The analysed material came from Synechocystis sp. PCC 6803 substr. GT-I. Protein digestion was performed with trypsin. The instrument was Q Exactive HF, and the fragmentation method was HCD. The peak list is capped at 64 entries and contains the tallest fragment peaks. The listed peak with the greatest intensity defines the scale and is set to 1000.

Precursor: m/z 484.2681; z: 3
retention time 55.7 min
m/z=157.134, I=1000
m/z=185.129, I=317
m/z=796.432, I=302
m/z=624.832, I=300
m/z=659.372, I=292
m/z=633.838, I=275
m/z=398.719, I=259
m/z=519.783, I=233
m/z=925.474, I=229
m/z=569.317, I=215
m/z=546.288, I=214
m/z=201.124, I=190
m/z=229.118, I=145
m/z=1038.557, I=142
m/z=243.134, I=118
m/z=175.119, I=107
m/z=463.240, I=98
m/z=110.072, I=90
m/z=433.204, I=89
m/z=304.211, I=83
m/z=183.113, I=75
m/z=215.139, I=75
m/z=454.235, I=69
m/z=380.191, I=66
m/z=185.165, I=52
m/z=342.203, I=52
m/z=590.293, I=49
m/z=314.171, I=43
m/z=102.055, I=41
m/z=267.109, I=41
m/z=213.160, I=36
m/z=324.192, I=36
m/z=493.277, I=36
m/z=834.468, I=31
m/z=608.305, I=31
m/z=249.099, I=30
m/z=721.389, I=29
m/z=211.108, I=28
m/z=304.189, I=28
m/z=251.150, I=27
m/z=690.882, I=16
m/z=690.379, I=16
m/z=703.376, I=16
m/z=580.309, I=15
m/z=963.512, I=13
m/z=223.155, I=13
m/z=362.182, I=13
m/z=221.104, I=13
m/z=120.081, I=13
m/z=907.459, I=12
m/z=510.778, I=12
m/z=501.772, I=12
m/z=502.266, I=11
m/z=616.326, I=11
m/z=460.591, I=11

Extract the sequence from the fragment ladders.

Precursor m/z = 484.2681, charge = 3+, neutral mass = 1449.782 Da.

y series, C-terminal end first, starting from the mass of water plus a proton (19.018):
y1 175.119: +156.101 = R
y3 433.204: +258.085 = maybe E + E
y4 546.288: +113.084 = L/I
y5 659.372: +113.084 = L/I
y6 796.432: +137.060 = H
y7 925.474: +129.042 = E
y8 1038.557: +113.083 = L/I
From the final y ion to the whole peptide (MH+): 412.23 = an unread stretch

For the b series, read from the N-terminus and start from a proton (1.007):
b2 185.129: +184.122 = a mass that would fit A + L/I
b3 314.171: +129.042 = E

b 314.171 plus y 1038.557 differs from the neutral mass plus two protons by 99.07 = V

What the steps support is <gap 184.122>EVLEHLL<gap 258.085>R; they leave the rest open. Mass does not tell L from I, so L stands for either.

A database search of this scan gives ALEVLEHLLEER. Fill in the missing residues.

- AL: calculated 184.121, observed 184.122
- EE: calculated 258.085, observed 258.085
Its calculated mass is 1449.783 Da, and the precursor gives 1449.782.

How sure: 0.99
What each peak is: 175.119 is y1; 433.204 is y3; 546.288 is y4; 659.372 is y5; 796.432 is y6; 398.719 is y6++; 925.474 is y7; 463.240 is y7++; 1038.557 is y8; 519.783 is y8++; 569.317 is y9++; 633.838 is y10++; 690.379 is y11++; 460.591 is y11+++; 185.129 is b2; 314.171 is b3; 907.459 is y7-H2O; 454.235 is y7-H2O++; 510.778 is y8-H2O++; 624.832 is y10-H2O++; 157.134 is a2; 185.165 is internal VL-CO; 201.124 is internal EV-CO; 211.108 is internal EV-H2O; 213.160 is internal VL; 215.139 is internal LE-CO; 223.155 is internal HL-CO; 229.118 is internal EV; 243.134 is internal LE; 249.099 is internal EH-H2O; 251.150 is internal HL; 267.109 is internal EH; 324.192 is internal LEV-H2O; 342.203 is internal LEV; 362.182 is internal LEH-H2O; 380.191 is internal LEH; 493.277 is internal LEHL; 102.055 is immonium E; 110.072 is immonium H; 690.882 is y11++ iso1